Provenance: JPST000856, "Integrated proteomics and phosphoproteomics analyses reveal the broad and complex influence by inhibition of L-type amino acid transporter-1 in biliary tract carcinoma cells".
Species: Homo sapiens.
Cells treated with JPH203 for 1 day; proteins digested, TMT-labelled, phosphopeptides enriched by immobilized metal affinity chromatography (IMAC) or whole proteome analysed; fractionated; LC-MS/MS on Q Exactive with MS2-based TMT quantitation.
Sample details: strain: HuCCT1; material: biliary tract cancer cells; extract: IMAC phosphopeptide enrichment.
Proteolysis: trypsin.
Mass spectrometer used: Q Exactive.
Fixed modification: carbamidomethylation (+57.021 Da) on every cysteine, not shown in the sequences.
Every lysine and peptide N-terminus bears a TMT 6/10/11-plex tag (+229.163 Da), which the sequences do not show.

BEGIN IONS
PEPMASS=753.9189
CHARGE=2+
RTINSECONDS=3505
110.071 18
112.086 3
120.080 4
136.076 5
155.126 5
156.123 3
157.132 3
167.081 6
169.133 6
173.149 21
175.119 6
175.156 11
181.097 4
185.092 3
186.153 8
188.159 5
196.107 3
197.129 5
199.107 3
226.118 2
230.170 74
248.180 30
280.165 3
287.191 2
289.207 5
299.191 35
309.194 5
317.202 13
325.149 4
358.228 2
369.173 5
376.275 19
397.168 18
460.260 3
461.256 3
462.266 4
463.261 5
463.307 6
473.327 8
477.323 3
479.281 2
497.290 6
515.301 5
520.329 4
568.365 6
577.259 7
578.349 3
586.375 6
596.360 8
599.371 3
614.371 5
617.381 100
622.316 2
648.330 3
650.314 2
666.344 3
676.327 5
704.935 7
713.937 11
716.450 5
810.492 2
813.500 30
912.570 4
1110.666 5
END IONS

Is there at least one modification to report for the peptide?
Yes, namely phosphorylation on S1.

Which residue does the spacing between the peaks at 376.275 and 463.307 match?
A residue mass of 87.032, that of serine (S), matches the observed gap of 87.032.

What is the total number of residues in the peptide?
Its length is 10 residues.

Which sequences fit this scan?
1) S(+79.97)PTVPVPGSK: 0.99

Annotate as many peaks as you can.
230.17 is cleaved tag; 369.17 is a1; 376.28 is y1; 397.17 is b1; 463.31 is y2; 497.29 is b3-H3PO4; 520.33 is y3; 577.26 is b3-H2O; 596.36 is b4-H3PO4; 599.37 is y4-H2O; 617.38 is y4; 676.33 is b4-H2O; 704.94 is p-H3PO4^2; 716.45 is y5; 813.50 is y6; 912.57 is y7; 1110.67 is y9

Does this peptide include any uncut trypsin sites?
The peptide contains none.